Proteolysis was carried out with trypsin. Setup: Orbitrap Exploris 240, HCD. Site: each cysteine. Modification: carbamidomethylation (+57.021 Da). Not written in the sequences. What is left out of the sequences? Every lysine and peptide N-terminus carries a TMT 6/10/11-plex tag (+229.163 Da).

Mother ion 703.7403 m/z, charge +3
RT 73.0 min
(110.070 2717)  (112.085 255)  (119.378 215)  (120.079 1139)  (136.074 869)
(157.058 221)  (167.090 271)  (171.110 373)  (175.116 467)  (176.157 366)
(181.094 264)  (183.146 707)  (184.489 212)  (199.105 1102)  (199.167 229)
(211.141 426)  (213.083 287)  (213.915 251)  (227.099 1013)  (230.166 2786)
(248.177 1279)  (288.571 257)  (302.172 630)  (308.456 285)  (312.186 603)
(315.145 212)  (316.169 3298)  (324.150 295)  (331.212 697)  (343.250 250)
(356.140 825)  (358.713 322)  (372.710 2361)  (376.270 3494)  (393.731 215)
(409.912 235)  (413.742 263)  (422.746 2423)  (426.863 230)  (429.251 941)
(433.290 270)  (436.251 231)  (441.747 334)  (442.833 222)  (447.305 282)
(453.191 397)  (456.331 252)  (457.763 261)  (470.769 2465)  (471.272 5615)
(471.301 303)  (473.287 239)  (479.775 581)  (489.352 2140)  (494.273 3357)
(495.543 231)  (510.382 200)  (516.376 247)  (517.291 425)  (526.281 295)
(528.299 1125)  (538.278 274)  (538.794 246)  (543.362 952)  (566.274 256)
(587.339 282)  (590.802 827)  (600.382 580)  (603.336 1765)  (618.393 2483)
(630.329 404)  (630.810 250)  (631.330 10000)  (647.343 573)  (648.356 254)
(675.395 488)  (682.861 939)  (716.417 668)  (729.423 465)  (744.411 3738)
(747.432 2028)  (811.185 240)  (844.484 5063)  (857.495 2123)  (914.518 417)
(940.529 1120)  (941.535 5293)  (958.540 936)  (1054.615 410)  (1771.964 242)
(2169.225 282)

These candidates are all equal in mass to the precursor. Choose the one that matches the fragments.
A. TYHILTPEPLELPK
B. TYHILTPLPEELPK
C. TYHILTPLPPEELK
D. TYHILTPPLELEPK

C, peptide TYHILTPLPPEELK. Tally of matched b and y ions: 13 for A, 17 for B, 20 for C and 15 for D.

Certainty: 99%
Ion assignments:
- y(1), 376.27
- y(2), 489.35
- y(3), 618.39
- y(4), 747.43
- y(5), 844.48
- y(5)++, 422.75
- y(6), 941.54
- y(6)++, 471.27
- y(7), 1054.62
- b(1), 331.21
- b(2), 494.27
- b(3), 631.33
- b(3)++, 316.17
- b(4), 744.41
- b(4)++, 372.71
- b(5), 857.50
- b(5)++, 429.25
- b(6), 958.54
- b(6)++, 479.78
- b(7)++, 528.30
- y(3)-H2O, 600.38
- y(4)-H2O, 729.42
- y(5)-H2O++, 413.74
- b(6)-H2O, 940.53
- b(6)-H2O++, 470.77
- a(3), 603.34
- a(4), 716.42
- internal-TP-CO, 171.11
- internal-TP-H2O, 181.09
- internal-PL-CO, 183.15
- internal-TP, 199.11
- internal-PL, 211.14
- internal-PE, 227.10
- internal-LTP, 312.19
- internal-PPE, 324.15
- internal-PEE, 356.14
- internal-PPEE, 453.19
- internal-PPEEL, 566.27
- imm. H, 110.07
- imm. Y, 136.07
- intact tag, 230.17